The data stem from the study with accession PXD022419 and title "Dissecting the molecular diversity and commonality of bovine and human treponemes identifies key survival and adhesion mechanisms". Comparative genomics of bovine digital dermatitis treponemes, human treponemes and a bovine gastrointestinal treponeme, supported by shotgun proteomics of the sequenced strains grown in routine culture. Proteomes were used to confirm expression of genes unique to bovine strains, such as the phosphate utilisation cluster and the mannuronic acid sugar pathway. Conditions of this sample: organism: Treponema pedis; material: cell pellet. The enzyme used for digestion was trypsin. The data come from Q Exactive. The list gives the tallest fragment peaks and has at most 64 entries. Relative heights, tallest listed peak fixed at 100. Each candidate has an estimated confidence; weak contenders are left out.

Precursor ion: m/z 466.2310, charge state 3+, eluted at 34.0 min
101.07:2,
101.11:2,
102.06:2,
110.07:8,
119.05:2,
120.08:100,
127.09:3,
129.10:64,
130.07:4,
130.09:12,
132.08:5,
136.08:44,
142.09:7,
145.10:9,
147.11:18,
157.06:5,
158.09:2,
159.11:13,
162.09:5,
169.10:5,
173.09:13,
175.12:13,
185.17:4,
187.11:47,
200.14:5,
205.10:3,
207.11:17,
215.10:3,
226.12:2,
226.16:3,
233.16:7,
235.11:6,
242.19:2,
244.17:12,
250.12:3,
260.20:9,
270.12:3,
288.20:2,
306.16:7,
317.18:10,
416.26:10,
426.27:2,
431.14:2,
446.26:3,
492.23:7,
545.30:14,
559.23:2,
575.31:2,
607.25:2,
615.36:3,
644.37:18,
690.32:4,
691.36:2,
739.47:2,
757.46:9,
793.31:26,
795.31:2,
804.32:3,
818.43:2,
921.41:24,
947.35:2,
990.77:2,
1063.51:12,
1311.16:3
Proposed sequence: FSVGGMKDEGEIK - very strong, 99%
Mods: none; Calculated mass: 1395.6704 Da; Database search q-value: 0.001; Order not shown by the fragments: F1-S2, G4-M6, G10-E11
What each peak is:
immonium F	120.08
y1-H2O	129.10
y1	147.11
a2	207.11
y1-NH3	130.09
y10	1063.51
y2	260.20
b2	235.11
y6	690.32
y4	446.26
y7	818.43
DEGE internal	431.14
y2-H2O	242.19
immonium E	102.06
immonium K	101.11
y5	575.31
Further peaks fit a co-eluting peptide: TAIVEGLAR/2 at m/z 465.28, with b2 173.09, y1 175.12, y4 416.26, y5 545.30, y6 644.37, y7 757.46